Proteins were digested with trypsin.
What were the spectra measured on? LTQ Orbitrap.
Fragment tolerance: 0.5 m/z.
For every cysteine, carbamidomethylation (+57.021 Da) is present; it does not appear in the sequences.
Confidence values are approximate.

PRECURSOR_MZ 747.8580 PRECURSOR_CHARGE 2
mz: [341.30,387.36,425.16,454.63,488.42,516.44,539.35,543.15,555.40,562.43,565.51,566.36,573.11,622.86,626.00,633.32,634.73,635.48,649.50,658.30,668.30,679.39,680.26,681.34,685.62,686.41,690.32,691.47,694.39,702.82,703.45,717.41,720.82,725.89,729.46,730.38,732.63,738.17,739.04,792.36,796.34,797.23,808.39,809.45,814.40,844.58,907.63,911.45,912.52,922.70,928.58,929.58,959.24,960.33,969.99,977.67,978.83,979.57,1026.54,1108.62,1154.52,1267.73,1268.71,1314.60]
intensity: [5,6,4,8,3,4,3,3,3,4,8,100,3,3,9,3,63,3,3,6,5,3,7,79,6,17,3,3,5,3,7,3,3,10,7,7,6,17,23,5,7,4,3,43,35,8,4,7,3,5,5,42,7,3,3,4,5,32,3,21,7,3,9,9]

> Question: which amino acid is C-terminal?
R = arginine.

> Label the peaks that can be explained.
341.30	y2 +CR[+6.0201]
566.36	y4 +PQ
681.34	y5 +D
809.45	y6 +Q
979.57	y8 +GL
1108.62	y9 +E
1268.71	y10 +C
634.73	y10++
691.47	y11++ +L
387.36	b3 +LLC
516.44	b4 +E
686.41	b6 +GL
814.40	b7 +Q
929.58	b8 +D
1026.54	b9 +P
1154.52	b10 +Q
1314.60	b11 +C
792.36	y6-NH3
626.00	y10-H2O++
555.40	b5-H2O
911.45	b8-H2O
488.42	a4
739.04	precursor-H2O++

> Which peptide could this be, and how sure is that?
LLCEGLQDPQCR[+6.0201]
Conf.: confident, 99%

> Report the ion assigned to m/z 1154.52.
The ion b10 accounts for m/z 1154.52: the first 10 residues (LLCEGLQDPQ), charge 1+.

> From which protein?
Ribonuclease inhibitor (Rnh1, Q91VI7), residues 127 to 138.